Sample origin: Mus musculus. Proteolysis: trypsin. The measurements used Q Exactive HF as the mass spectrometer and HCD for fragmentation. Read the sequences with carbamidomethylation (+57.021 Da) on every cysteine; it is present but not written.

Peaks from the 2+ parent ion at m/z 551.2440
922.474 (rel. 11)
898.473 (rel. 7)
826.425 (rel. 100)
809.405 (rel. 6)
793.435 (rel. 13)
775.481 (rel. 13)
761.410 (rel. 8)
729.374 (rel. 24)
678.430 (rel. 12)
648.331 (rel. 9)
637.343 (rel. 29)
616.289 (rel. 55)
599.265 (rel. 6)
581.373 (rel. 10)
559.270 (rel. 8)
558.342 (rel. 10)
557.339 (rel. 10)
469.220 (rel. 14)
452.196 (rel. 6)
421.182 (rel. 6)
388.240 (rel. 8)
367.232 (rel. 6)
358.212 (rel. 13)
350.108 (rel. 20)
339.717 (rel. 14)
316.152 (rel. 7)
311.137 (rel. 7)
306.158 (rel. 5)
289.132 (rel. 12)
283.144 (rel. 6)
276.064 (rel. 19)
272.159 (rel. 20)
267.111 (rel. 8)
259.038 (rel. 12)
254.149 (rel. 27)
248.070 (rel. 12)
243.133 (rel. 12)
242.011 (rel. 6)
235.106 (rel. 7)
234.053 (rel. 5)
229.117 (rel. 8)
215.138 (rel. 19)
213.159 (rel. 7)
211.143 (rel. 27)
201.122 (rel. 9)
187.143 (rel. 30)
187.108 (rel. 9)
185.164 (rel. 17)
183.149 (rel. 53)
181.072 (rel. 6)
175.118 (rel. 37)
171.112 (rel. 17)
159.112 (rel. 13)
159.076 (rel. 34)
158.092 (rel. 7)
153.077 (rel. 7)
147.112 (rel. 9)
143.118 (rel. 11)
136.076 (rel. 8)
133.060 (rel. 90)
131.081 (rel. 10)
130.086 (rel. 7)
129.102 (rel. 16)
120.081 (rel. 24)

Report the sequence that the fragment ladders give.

The neutral mass calculated from the precursor m/z 551.2440 and charge 2+ is 1100.473 Da.

Here is the y series, read from the C-terminus and starting from water plus a proton (19.018):
y1 175.118: +156.100 = R
y2 306.158: +131.040 = M
y3 469.220: +163.062 = Y
y4 616.289: +147.069 = F
y5 729.374: +113.085 = L/I
y6 826.425: +97.051 = P
Delta mass, final y ion to intact peptide (MH+): 275.06 = perhaps C(+57.02) + D (order unknown)

That gives <gap 275.06>PLFYMR; these steps do not settle the rest. L stands for leucine or isoleucine, which have the same mass.

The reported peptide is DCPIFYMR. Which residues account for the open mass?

275.06 = DC(cam) (calculated 275.058)
Its calculated mass is 1100.478 Da, and the precursor gives 1100.473.

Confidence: 0.99
Fragment matches: 120.081 = imm. F | 136.076 = imm. Y | 158.092 = y1-NH3 | 175.118 = y1 | 248.070 = a2 | 276.064 = b2 | 289.132 = y2-NH3 | 306.158 = y2 | 358.212 = internal PIF | 452.196 = y3-NH3 | 469.220 = y3 | 599.265 = y4-NH3 | 616.289 = y4 | 729.374 = y5 | 809.405 = y6-NH3 | 826.425 = y6